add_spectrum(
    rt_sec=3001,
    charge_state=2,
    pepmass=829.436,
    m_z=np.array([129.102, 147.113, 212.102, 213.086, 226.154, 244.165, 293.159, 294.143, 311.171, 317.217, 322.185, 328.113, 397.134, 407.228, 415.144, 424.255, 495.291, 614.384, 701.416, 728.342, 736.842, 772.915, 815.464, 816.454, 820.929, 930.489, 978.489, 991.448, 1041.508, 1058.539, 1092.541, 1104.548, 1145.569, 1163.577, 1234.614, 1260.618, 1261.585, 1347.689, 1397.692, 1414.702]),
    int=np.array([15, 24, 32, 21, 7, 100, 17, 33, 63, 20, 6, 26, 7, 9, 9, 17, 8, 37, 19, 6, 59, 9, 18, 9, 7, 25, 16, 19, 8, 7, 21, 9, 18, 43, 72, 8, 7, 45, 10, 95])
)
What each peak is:
m/z 129.102: y1-H2O
m/z 147.113: y1
m/z 212.102: b2
m/z 213.086: DP internal
m/z 226.154: y2-H2O
m/z 244.165: y2
m/z 293.159: b3-H2O
m/z 294.143: b3-NH3
m/z 311.171: b3
m/z 407.228: b4-NH3
m/z 424.255: b4
m/z 495.291: b5
m/z 820.929: parent-NH3²⁺
m/z 978.489: y8
m/z 1092.541: y9
m/z 1145.569: y10-H2O
m/z 1163.577: y10
m/z 1234.614: y11
m/z 1347.689: y12
m/z 1414.702: b13
Peptide: NPVLAANSTQFRDPK, confident, 99%
Formula: C72H116N22O23; Matched intensity: 68%; Bond coverage: 8 of 14; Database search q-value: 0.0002; Species: Saccharomyces cerevisiae; Order not fixed by the main ion series: N1-P2, S8-D13

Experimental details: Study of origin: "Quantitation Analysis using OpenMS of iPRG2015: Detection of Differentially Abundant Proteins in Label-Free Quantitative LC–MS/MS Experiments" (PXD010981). The sample was obtained from Saccharomyces cerevisiae. Experimental condition: strain: S288c (ATCC 204508); material: tryptic digest of whole cells with spiked-in protein digests; spike-in mixture: sample 1. Proteolysis was carried out with trypsin. Fragmentation was carried out by HCD, with Q Exactive as the instrument.